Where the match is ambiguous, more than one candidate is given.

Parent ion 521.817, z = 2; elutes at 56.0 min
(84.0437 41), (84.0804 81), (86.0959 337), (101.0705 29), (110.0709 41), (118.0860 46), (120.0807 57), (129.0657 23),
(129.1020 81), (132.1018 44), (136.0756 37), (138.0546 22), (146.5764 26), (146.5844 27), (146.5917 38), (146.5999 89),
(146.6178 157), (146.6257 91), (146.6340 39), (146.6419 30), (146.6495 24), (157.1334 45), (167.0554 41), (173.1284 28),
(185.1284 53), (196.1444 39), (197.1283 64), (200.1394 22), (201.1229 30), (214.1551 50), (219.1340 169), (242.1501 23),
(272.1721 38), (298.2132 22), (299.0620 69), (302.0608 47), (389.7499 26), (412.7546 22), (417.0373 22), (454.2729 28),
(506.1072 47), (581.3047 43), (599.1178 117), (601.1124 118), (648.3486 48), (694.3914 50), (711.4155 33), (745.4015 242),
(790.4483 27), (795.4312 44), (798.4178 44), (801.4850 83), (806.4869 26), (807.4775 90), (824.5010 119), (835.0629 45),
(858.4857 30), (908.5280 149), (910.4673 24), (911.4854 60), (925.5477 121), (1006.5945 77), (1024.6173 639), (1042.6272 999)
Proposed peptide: QINKNLLTV (confidence 0.95)
Molecular formula: C46H83N13O14; Monoisotopic mass: 1041.6182 Da; Cleavages seen: 4 of 8; From protein: DNA-dependent protein kinase catalytic subunit (PRKDC, P78527); Observed mass: 1041.619 Da; Order not fixed by the main ion series: Q1-I2, N3-L6
Explained peaks: y1 = 118.0860 | y2 = 219.1340 | y7 = 801.4850 | b2 = 242.1501 | b6 = 711.4155 | b7 = 824.5010 | b7++ = 412.7546 | b8 = 925.5477 | y2-H2O = 201.1229 | b5-NH3 = 581.3047 | b6-NH3 = 694.3914 | b7-H2O = 806.4869 | b7-NH3 = 807.4775 | b8-NH3 = 908.5280 | b8-H2O++ = 454.2729 | a1 = 101.0705 | a2 = 214.1551 | precursor = 1042.6272 | Q-NH3 immonium = 84.0437 | K-NH3 immonium = 84.0804 | L/I immonium = 86.0959

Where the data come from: Species sampled: Homo sapiens. Experimental condition: run type: fraction series; strain: SK-N-MC expressing HLA-A*02:01; material: cells; health: Ewing sarcoma; treatment: untreated; extract: HLA class I peptides (bb7.2 immunoprecipitation); fraction: 10. The peptides were analyzed without enzymatic digestion. Acquisition was done on Orbitrap Fusion.